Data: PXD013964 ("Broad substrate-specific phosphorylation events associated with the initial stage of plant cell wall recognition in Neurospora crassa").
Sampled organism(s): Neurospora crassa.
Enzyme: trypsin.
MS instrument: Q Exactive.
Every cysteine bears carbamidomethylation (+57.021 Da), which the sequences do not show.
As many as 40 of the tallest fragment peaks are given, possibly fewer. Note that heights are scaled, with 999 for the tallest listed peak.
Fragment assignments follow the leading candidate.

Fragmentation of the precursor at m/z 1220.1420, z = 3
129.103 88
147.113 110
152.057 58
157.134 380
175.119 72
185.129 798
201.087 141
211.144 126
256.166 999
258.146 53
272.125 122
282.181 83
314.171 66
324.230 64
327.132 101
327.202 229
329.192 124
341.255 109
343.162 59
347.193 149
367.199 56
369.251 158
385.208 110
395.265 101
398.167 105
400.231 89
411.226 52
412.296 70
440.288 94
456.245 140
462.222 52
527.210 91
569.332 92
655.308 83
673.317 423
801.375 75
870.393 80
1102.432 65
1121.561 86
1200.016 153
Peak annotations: y1 (147.113) | y3 (347.193) | y4 (462.222) | y6 (673.317) | y8 (801.375) | b2 (185.129) | b3 (256.166) | b4 (369.251) | b5 (440.288) | b6 (569.332) | y1-H2O (129.103) | y2-H2O (258.146) | y6-H2O (655.308) | y9-H3PO4 (870.393) | a2 (157.134) | a4 (341.255) | a5 (412.296) | internal AE (201.087) | internal AEA (272.125) | internal LAE (314.171) | internal PND (327.132) | internal ALAE (385.208) | internal APND (398.167) | internal PNDAE (527.210)
Putative peptide: ALALAEAES[Phospho]QPVTES[Phospho]EAAHDEHEDS[Phospho]GAPNDAEK
Estimated probability: 0.40
Runners-up: ALALAEAES[Phospho]QPVT[Phospho]ESEAAHDEHEDS[Phospho]GAPNDAEK, 0.25; ALALAEAESQPVT[Phospho]ES[Phospho]EAAHDEHEDS[Phospho]GAPNDAEK, 0.20
Positional isomers that this scan does not fully resolve.